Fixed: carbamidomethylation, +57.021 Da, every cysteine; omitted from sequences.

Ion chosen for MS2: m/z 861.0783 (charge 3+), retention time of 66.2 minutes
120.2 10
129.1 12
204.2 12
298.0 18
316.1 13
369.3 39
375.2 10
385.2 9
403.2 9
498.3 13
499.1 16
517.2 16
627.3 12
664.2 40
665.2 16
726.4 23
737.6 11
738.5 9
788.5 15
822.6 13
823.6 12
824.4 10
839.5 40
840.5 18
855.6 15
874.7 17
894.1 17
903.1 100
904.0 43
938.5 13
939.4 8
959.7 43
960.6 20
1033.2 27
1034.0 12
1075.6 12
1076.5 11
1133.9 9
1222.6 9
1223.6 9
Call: unknown
Neutral mass: 2580.213 Da

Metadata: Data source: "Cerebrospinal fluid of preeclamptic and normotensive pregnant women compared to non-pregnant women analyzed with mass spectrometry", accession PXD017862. Taxonomy: Homo sapiens. Digestion enzyme: trypsin. Fragment spectra were generated by HCD and measured on Orbitrap Fusion Lumos. Fragment masses are of low resolution, good to about 0.5 m/z.